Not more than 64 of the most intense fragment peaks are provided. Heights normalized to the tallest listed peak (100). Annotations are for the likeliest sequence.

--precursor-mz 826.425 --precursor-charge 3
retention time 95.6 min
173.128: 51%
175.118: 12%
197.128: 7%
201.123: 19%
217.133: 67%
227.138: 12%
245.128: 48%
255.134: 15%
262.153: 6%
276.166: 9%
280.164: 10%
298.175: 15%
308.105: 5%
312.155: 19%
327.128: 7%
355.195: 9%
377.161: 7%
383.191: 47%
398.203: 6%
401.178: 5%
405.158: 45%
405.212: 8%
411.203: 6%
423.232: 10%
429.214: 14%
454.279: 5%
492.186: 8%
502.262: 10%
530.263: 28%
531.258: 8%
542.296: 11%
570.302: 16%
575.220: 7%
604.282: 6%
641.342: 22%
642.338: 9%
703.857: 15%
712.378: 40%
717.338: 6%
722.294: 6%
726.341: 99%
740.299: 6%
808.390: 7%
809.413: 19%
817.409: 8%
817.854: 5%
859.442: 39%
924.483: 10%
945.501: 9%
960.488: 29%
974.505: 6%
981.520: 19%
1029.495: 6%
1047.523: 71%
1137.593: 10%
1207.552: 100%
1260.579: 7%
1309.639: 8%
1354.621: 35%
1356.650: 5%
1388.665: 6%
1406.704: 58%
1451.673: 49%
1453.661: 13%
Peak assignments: 454.279 y4, 924.483 y8, 981.520 y9 +G, 1137.593 y11 +GV, 1309.639 y13 +GD, 1406.704 y14 +P, 703.857 y14++, 974.505 y19++, 255.134 b2 +[Delta:H(2)C(2)]-VE, 312.155 b3 +G, 383.191 b4 +A, 530.263 b5 +F, 817.409 y16-NH3++, 809.413 b8-H2O, 227.138 a2, 355.195 a4, 502.262 a5, 280.164 internal-PVT-H2O, 298.175 internal-PVT, 327.128 internal-PGDG, 429.214 internal-PVTM, 542.296 internal-PVTML
Proposed peptide: [Delta:H(2)C(2)]-VEGAFPVTMLPGDGVGPELMHAVK - 40%
Neutral mass: 2476.253 Da

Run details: Source organism: Mus musculus. The sample: strain: C57BL/6; material: jejunum enterocytes. Peptides were generated by digestion with trypsin. Precursors were fragmented using HCD.